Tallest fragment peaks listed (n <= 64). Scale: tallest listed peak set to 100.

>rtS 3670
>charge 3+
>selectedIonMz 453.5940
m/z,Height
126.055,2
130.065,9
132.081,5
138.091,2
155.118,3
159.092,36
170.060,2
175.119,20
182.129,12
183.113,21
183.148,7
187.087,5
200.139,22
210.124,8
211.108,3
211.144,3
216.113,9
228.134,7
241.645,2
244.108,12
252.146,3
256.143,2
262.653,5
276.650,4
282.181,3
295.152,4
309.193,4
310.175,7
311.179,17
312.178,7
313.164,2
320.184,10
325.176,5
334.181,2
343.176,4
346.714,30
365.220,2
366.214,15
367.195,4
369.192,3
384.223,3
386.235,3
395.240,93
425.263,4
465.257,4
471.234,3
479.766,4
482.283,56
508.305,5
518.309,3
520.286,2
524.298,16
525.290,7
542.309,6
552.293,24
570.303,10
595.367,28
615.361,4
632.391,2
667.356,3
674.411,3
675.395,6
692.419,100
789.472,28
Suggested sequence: QVVGWPPIGLHR (very high, 99%)
Chemical formula: C64H99N19O14; Monoisotopic mass: 1357.7619 Da; Matched intensity: 78%; Observed mass: 1357.760 Da; Specificity: one end was not made by the enzyme
Ions assigned: 159.092 immonium W, 175.119 y1, 183.148 internal-PI-CO, 200.139 a2, 210.124 b2-H2O, 211.108 b2-NH3, 211.144 internal-PI, 216.113 internal-GW-CO, 228.134 b2, 241.645 y4++, 244.108 internal-GW, 295.152 y2-NH3, 309.193 b3-H2O, 310.175 b3-NH3, 312.178 y2, 343.176 internal-VGW, 346.714 y6++, 365.220 internal-PPIG, 366.214 b4-H2O, 367.195 b4-NH3, 384.223 b4, 395.240 y7++, 425.263 y3, 465.257 y4-NH3, 479.766 y8-NH3++, 482.283 y4, 518.309 internal-PIGLH, 542.309 a5, 552.293 b5-H2O, 570.303 b5, 595.367 y5, 615.361 internal-PPIGLH, 667.356 b6, 675.395 y6-NH3, 692.419 y6, 789.472 y7

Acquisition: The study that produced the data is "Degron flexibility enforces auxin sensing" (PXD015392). Material from Arabidopsis thaliana was analysed. enzyme=trypsin. Measured on Q Exactive Plus.